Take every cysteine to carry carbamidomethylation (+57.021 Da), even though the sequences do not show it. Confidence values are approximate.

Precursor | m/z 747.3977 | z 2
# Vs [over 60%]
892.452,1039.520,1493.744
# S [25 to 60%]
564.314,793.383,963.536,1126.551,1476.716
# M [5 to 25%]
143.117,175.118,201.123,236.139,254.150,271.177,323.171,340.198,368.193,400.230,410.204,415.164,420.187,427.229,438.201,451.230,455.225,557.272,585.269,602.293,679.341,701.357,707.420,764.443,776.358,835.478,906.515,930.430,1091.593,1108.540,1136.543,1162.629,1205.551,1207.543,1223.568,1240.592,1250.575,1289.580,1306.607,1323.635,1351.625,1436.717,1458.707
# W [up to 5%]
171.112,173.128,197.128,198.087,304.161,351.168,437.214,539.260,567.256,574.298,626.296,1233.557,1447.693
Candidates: {"SLMAQGAAGPPLPGAR": 0.90}
Formula: C64H108N20O19S | Theoretical neutral mass: 1492.7820 Da | Precursor mass error: -0.8 ppm | Share of listed intensity explained: 15% | Backbone bonds with an ion: 10 of 15 | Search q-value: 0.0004 | Protein: EZH inhibitory protein (Ezhip, B1B0V2) | Taxon: Mus musculus | Neutral mass: 1492.781 Da
Labelled peaks: {"a2": 173.128, "y1": 175.118, "b2": 201.123, "y4": 400.230, "y7": 707.420, "y8": 764.443, "y9": 835.478, "y10": 906.515, "y11": 963.536, "y12": 1091.593, "y13": 1162.629}

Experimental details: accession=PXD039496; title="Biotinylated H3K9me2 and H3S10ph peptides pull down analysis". The sample analysed here came from Mus musculus. Sample conditions: strain: EGFP-SSC cell line; material: spermatogonial stem cell lysate; treatment: H3K9me2 peptide bait; time: 48 h differentiation co-culture; extract: biotin-streptavidin peptide pull-down, on-bead digest. The digestion used trypsin. The experiment used Orbitrap Fusion Lumos as its mass spectrometer. Fragment peaks have been charge-reduced to 1+ wherever their charge could be determined.